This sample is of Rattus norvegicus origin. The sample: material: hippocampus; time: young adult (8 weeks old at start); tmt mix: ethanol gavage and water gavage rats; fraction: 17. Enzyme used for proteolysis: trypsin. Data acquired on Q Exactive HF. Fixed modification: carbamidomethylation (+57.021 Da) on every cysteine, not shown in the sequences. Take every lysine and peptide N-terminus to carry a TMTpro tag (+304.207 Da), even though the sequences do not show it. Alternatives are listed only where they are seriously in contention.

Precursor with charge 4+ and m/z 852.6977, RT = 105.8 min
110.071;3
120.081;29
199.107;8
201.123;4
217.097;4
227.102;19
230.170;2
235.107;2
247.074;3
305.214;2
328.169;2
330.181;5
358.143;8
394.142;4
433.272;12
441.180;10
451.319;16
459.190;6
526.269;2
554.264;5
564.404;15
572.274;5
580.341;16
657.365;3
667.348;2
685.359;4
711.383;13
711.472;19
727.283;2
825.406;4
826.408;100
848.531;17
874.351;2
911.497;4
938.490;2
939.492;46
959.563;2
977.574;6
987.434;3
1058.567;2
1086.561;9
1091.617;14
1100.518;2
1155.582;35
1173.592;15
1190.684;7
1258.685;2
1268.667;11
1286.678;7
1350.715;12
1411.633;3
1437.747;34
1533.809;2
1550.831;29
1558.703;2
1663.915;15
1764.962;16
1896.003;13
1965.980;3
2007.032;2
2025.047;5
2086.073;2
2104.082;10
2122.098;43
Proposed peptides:
1. QFMDIFSLPEMTLLSCVNEHFLK (0.99)
PTMs: only the fixed ones
Molecular formula: C143[13C]14H245N31[15N]4O42S3
Calculated monoisotopic mass: 3406.7625 Da
Intensity explained: 93%
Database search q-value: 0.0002
Source protein: 5'-nucleotidase domain containing 3 (Nt5dc3, D3ZAI6)
Position in protein: 212-234
Measured neutral mass: 3406.762 Da
Annotation: 110.07 -> immonium H, 120.08 -> immonium F, 199.11 -> int. PE-CO, 201.12 -> int. SL, 217.10 -> int. FS-H2O, 227.10 -> int. PE, 235.11 -> int. FS, 247.07 -> int. MD, 305.21 -> cleaved tag, 358.14 -> int. PEM, 394.14 -> int. FMD, 433.27 -> b1+, 451.32 -> y1+, 459.19 -> int. PEMT, 564.40 -> y2+, 572.27 -> int. PEMTL, 580.34 -> b2+, 667.35 -> y8-NH3++, 685.36 -> int. PEMTLL, 711.38 -> b3+, 711.47 -> y3+, 826.41 -> b4+, 848.53 -> y4+, 911.50 -> a5+, 939.49 -> b5+, 959.56 -> y5-H2O+, 977.57 -> y5+, 1058.57 -> a6+, 1086.56 -> b6+, 1091.62 -> y6+, 1155.58 -> b7-H2O+, 1173.59 -> b7+, 1190.68 -> y7+, 1258.69 -> a8+, 1268.67 -> b8-H2O+, 1286.68 -> b8+, 1350.72 -> y8+, 1437.75 -> y9+, 1533.81 -> y10-NH3+, 1550.83 -> y10+, 1663.92 -> y11+, 1764.96 -> y12+, 1896.00 -> y13+, 2007.03 -> y14-H2O+, 2025.05 -> y14+, 2104.08 -> y15-H2O+, 2122.10 -> y15+